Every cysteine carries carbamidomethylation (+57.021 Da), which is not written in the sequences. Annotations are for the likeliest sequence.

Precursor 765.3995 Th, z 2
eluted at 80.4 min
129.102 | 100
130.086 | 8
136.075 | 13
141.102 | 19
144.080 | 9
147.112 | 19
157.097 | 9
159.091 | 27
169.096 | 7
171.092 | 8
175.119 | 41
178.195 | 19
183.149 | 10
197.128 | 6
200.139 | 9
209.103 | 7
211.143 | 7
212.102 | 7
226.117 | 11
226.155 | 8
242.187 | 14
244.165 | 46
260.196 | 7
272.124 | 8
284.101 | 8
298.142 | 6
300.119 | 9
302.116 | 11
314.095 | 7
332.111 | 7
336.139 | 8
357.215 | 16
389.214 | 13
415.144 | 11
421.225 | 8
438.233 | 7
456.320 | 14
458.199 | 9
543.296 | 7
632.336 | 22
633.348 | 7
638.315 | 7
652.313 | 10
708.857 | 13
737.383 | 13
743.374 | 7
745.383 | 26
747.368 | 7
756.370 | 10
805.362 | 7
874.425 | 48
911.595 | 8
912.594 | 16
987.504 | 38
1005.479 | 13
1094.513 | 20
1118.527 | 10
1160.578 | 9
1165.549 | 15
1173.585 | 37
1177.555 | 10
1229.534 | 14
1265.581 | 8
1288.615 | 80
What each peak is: 175.12 (y(1)), 389.21 (y(3)), 745.38 (y(6)), 874.43 (y(7)), 987.50 (y(8)), 1173.59 (y(9)), 1288.62 (y(10)), 708.86 (y(11)^2), 242.19 (b(2)), 357.22 (b(3)), 543.30 (b(4)), 159.09 (Imm-W)
Peptide matches:
- LKDWIENLEVDR, probability 99%
PTMs: none
Molecular formula: C68H108N18O22
Calculated mass: 1528.7886 Da
Precursor mass error: -2.7 ppm
Species: Homo sapiens
Precursor neutral mass: 1528.784 Da

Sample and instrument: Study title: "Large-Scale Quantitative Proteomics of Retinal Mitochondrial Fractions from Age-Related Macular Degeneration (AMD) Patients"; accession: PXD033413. The sample under study is from Homo sapiens. Conditions of this sample: material: retinal pigment epithelium, organelle-enriched fraction; clinical group: no AMD (Minnesota Grading System stage 1). The enzyme used for digestion was trypsin. Spectrometer: Orbitrap Fusion Lumos.